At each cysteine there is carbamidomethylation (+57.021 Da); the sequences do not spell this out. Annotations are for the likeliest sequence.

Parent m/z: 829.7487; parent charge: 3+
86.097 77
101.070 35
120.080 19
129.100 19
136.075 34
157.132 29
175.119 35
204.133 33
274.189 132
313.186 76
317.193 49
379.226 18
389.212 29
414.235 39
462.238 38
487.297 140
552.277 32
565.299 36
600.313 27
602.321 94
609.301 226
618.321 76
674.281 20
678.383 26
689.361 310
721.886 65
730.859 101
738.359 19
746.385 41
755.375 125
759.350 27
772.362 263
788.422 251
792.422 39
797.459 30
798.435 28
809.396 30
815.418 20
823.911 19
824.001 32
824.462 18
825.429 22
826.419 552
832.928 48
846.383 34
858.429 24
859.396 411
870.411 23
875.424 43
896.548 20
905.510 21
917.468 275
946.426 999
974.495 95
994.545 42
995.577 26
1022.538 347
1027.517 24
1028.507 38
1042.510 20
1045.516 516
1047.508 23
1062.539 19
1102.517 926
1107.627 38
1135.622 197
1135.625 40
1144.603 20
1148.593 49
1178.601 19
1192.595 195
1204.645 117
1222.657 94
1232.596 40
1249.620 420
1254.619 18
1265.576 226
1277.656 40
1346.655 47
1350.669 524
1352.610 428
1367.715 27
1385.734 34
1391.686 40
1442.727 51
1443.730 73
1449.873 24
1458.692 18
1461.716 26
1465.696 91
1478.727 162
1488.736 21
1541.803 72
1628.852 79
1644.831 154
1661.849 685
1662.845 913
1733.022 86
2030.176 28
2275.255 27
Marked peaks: 86.097 is immonium L/I | 101.070 is a(1) | 136.075 is immonium Y | 175.119 is y(1) | 274.189 is y(2) | 389.212 is y(3) | 462.238 is b(9)++ | 552.277 is y(4) | 609.301 is y(5) | 738.359 is b(7)-NH3 | 755.375 is b(7) | 772.362 is y(6) | 809.396 is b(8)-NH3 | 826.419 is b(8) | 858.429 is b(17)++ | 859.396 is y(7) | 946.426 is y(8) | 994.545 is a(10) | 1022.538 is b(10) | 1102.517 is y(10) | 1107.627 is a(11) | 1135.622 is b(11) | 1204.645 is b(12)-H2O | 1222.657 is b(12) | 1265.576 is y(11) | 1352.610 is y(12) | 1367.715 is b(13)-H2O | 1385.734 is b(13) | 1442.727 is b(14) | 1443.730 is b(14) M+1 | 1465.696 is y(13) | 1541.803 is b(15) | 1628.852 is b(16)
Peptide: QIRGQGDAPVISYGVSSYGYDVR
Confidence in the match: 0.99
Mods: none
Mass error: +2.1 ppm
Backbone bonds with an ion: 16 of 22
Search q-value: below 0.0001
Source protein: dCTP deaminase (dcd, A0A5E7R717)
Position in protein: 26-48
Neutral mass: 2486.224 Da
Stretches of unproven order: Q1-D7

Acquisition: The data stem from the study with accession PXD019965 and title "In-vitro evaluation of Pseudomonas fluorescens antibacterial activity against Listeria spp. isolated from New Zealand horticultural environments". The sample material stems from Pseudomonas fluorescens. Cultures grown 24 h in BHI broth, pelleted; whole-cell lysates urea-denatured, cysteines alkylated with iodoacetamide, trypsin digested; nanoLC-MS/MS on TripleTOF 6600 with information-dependent acquisition, ProteinPilot search against UniProt P. fluorescens. Recorded for this sample: material: cells; medium: BHI broth; time: 24 h growth; extract: whole-cell lysate, tryptic digest. Peptides were generated by digestion with trypsin. The instrument in this experiment was TripleTOF 6600.